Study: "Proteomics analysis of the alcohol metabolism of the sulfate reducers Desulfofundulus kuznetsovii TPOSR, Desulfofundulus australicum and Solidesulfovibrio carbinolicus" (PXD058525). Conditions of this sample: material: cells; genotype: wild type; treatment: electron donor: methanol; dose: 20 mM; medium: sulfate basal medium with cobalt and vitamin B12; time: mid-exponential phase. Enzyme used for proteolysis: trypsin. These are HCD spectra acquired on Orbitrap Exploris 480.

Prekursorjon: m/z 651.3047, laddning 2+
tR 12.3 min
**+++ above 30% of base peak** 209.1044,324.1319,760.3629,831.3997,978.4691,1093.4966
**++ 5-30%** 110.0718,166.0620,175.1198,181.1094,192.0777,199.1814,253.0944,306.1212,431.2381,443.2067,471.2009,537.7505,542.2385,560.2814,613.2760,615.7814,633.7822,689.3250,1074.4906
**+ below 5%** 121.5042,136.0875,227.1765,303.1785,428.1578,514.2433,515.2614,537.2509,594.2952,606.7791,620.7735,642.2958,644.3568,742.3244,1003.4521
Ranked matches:
1. AHDFAAEEGGAAR | 99%
Formula: C54H80N18O20
Error: +11.7 ppm
Intensity explained: 82%
From protein: 6-phosphogluconate dehydrogenase (Decarboxylating) (gnd, A0A4P6HNX9)
Residues: 36-48
Order not shown by the fragments: G9-A12
Peak identities: 175.1198 (y1) | 431.2381 (y5) | 560.2814 (y6) | 689.3250 (y7) | 760.3629 (y8) | 831.3997 (y9) | 978.4691 (y10) | 1093.4966 (y11) | 615.7814 (y12 2+) | 209.1044 (b2) | 324.1319 (b3) | 471.2009 (b4) | 542.2385 (b5) | 613.2760 (b6) | 742.3244 (b7) | 606.7791 (y12-H2O 2+) | 306.1212 (b3-H2O) | 181.1094 (a2) | 443.2067 (a4) | 514.2433 (a5) | 642.2958 (parent-H2O 2+) | 253.0944 (HD internal) | 110.0718 (immonium H)